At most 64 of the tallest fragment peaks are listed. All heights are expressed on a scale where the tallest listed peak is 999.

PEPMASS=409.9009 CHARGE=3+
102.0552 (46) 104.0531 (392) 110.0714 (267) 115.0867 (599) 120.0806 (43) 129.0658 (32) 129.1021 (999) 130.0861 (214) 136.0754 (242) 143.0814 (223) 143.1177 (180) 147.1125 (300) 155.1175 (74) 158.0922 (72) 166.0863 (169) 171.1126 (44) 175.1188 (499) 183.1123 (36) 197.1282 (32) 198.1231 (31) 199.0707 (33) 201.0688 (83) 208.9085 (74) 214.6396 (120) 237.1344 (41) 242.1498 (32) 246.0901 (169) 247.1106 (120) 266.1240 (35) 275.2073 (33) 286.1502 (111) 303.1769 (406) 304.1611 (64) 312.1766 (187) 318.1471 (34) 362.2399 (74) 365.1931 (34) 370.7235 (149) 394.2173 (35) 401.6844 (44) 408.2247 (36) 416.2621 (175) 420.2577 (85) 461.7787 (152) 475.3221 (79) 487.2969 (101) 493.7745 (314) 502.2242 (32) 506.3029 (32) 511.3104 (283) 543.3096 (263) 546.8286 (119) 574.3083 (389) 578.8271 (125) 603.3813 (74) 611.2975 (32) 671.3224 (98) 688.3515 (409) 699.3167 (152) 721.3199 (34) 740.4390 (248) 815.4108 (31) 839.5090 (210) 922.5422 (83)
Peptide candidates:
1. AAVM[Oxidation]VHQLSKK 99%
Molecular formula: C53H94N16O15S; Mass error: +0.3 ppm; Matched intensity: 54%; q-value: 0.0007; From protein: Catenin beta-1 (CTNNB1, P35222); Location: 171-181; Taxon: Homo sapiens; Precursor neutral mass: 1226.681 Da; Order taken from the database: none
Ions assigned: 129.10 = y1-H2O; 115.09 = a2; 104.05 = Imm-M; 493.77 = y8^2; 147.11 = y1; 511.31 = y9-CH4SO^2; 110.07 = Imm-H; 543.31 = y9^2; 740.44 = y6; 143.08 = b2; 130.09 = y1-NH3; 839.51 = y7; 461.78 = y8-CH4SO^2; 370.72 = y6^2; 578.83 = y10^2; 546.83 = y10-CH4SO^2; 420.26 = y7^2; 922.54 = y8-CH4SO; 475.32 = y4; 362.24 = y3; 603.38 = y5; 318.15 = internal AVM[Oxidation]; 365.19 = internal VHQ; 275.21 = y2; 242.15 = b3

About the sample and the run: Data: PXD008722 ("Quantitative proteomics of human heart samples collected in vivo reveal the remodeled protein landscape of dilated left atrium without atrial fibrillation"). The sample material stems from Homo sapiens. Sample details: material: right atrium biopsy; clinical group: mitral valve regurgitation; fraction: 1. Protease: trypsin. Acquisition details: instrument Q Exactive, fragmentation HCD.